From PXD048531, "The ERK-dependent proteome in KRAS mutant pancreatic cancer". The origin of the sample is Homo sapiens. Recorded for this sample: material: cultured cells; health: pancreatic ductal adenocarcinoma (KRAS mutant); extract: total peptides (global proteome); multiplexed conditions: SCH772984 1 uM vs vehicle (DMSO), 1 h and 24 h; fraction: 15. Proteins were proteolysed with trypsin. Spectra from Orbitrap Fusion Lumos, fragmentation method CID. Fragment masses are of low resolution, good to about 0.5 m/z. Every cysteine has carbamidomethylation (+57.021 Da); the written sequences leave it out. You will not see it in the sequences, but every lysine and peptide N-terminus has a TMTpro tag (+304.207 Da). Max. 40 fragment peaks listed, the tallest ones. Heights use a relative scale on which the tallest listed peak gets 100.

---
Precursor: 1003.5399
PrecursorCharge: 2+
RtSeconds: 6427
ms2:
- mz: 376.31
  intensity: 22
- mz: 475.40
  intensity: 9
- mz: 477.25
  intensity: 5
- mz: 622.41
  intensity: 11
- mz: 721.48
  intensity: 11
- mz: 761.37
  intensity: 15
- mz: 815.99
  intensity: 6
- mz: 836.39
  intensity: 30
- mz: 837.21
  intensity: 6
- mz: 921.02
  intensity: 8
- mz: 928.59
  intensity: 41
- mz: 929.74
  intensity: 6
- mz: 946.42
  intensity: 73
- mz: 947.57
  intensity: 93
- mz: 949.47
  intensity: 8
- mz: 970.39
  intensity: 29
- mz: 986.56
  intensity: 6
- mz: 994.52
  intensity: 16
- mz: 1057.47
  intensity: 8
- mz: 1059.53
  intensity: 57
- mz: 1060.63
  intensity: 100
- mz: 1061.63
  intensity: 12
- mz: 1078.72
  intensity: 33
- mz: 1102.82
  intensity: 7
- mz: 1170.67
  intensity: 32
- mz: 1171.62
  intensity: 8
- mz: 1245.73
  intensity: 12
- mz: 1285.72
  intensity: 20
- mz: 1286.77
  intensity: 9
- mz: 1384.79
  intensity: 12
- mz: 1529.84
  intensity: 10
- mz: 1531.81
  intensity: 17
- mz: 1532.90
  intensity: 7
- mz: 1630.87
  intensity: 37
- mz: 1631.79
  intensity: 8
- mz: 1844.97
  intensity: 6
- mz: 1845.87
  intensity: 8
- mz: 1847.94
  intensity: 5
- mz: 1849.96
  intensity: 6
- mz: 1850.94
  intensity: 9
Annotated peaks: y3 = 376.31; y4 = 477.25; y9 = 946.42; y10 = 1059.53; y12 = 1245.73; b4 = 761.37; b6 = 947.57; b7 = 1060.63; b9 = 1286.77; b12 = 1529.84; b13 = 1630.87; p-H2O++ = 994.52; b7 M+1 = 1061.63; b13 M+1 = 1631.79
Peptide call: QTQVSVLPEGGETPLF
Confidence: probable
Modified residues: only the fixed ones
Molecular formula: C84[13C]7H145N19[15N]2O29
Error: -2.0 ppm
Matched intensity: 57%
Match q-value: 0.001
Neutral mass: 2005.065 Da
Stretches of unproven order: Q1-V4, S5-V6, P8-E9, G10-E12, P14-F16